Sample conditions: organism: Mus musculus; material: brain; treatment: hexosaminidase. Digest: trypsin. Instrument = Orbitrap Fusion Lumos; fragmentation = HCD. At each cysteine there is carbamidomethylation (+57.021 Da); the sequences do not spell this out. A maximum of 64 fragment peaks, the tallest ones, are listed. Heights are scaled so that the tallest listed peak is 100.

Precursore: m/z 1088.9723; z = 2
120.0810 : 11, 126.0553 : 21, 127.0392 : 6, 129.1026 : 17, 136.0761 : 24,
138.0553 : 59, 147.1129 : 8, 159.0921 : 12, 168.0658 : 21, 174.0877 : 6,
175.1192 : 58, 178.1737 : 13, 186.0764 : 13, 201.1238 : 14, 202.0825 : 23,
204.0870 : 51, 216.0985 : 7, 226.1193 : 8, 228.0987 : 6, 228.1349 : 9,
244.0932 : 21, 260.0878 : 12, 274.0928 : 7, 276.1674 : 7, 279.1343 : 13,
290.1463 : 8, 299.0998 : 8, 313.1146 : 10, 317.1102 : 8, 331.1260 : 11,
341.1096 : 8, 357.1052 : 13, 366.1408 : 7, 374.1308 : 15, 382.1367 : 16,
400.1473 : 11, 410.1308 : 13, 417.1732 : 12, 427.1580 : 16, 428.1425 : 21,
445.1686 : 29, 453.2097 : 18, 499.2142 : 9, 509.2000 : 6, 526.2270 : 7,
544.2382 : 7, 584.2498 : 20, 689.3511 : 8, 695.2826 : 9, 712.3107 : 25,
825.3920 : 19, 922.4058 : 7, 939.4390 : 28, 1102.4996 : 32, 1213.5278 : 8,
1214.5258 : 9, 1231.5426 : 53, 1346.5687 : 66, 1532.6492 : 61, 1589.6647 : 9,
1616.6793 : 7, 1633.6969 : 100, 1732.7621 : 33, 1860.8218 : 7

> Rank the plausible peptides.
- NSDGAVTWDEYNIQMYDR - 0.99

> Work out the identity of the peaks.
y1+	175.1192
y2+	290.1463
y3+	453.2097
y4+	584.2498
y5+	712.3107
y6+	825.3920
y7+	939.4390
y8+	1102.4996
y9+	1231.5426
y10+	1346.5687
y11+	1532.6492
y12+	1633.6969
y13+	1732.7621
y15+	1860.8218
b2+	202.0825
b3+	317.1102
b4+	374.1308
b5+	445.1686
b6+	544.2382
y5-NH3+	695.2826
y7-NH3+	922.4058
y9-H2O+	1213.5278
y9-NH3+	1214.5258
y12-NH3+	1616.6793
b3-H2O+	299.0998
b4-NH3+	357.1052
b5-H2O+	427.1580
b5-NH3+	428.1425
b6-H2O+	526.2270
a2+	174.0877
a5+	417.1732
int(VT)	201.1238
int(NI)	228.1349
int(DGA)	244.0932
int(SDG)	260.0878
int(SDGA)	331.1260
Y immonium	136.0761
W immonium	159.0921

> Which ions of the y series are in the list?
y1, y2, y3, y4, y5, y6, y7, y8, y9, y10, y11, y12, y13 and y15.

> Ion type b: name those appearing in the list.
b2, b3, b4, b5 and b6.